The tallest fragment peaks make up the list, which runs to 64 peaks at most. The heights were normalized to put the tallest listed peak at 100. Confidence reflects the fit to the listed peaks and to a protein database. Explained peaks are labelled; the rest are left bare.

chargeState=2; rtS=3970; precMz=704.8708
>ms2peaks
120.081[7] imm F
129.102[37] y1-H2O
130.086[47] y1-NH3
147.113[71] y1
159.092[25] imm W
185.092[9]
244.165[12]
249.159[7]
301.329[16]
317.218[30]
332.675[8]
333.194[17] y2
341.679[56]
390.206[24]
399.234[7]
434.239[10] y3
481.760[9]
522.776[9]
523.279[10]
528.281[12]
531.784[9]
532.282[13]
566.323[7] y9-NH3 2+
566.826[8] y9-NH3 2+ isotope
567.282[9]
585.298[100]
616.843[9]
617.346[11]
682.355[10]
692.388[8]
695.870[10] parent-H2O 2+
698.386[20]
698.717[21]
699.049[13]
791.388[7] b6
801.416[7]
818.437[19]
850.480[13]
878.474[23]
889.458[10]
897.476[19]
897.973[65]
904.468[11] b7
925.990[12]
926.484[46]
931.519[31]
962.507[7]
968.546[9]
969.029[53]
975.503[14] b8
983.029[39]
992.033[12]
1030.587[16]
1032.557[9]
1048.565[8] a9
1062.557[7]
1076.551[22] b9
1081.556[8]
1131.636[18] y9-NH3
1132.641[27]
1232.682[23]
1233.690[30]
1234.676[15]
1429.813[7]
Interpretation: MERQVFLATWK, confident
PTMs: none; Molecular formula: C65H101N17O16S; Calculated monoisotopic mass: 1407.7333 Da; Bonds covered: 5 of 10; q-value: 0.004; Protein's organism: Mus musculus; Measured neutral mass: 1407.727 Da

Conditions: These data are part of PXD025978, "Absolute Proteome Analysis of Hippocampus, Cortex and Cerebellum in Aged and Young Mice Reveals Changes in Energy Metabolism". This sample is of Mus musculus origin. Sample details: strain: C57BL/10J; extract: SDS lysate, MED FASP LysC and trypsin digest. The protein sample was treated with trypsin for digestion. Instrument used: Q Exactive HF. Fragmentation used: HCD.